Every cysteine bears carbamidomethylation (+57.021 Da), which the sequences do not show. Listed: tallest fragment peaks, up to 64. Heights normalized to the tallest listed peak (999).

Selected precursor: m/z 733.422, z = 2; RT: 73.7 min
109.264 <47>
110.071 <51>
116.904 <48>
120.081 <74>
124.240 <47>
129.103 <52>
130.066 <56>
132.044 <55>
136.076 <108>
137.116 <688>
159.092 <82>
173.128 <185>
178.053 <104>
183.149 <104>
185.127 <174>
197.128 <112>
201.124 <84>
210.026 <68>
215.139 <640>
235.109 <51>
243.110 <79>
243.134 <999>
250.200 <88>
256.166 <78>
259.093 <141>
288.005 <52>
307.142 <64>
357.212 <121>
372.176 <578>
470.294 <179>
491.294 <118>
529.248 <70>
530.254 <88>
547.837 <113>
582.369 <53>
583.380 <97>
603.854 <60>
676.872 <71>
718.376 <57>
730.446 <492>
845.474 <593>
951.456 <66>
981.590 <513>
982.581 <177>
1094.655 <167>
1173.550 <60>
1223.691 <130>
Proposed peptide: IEEIK[Label:13C(6)15N(2)]DFLLTAR[Label:13C(6)15N(4)], probability 99%
Chemical formula: C54[13C]12H110N10[15N]6O20 | Calculated monoisotopic mass: 1464.8307 Da | Matched intensity: 65% | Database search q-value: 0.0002 | Source protein: Large ribosomal subunit protein eL38 (RPL38, P63173) | Residues: 5-16 | Taxon: Homo sapiens | Precursor neutral mass: 1464.829 Da | Residues whose order the peaks leave open: none
Peak labels: immonium F = 120.081, y1 = 185.127, a2 = 215.139, b2 = 243.134, int(IK[Label:13C(6)15N(2)]) = 250.200, y2 = 256.166, int(EE) = 259.093, y3 = 357.212, b3 = 372.176, y4 = 470.294, y8++ = 491.294, y9++ = 547.837, y5 = 583.380, y11++ = 676.872, b6-H2O = 718.376, y6 = 730.446, y7 = 845.474, y8 = 981.590, y9 = 1094.655

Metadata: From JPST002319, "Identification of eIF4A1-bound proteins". This one is from Homo sapiens. The sample: strain: HEK293; material: cells; extract: streptavidin pulldown; silac mix: light naive cells vs heavy SBP-tagged eIF4A1-expressing cells. Proteins were digested with trypsin. Instrument = Q Exactive.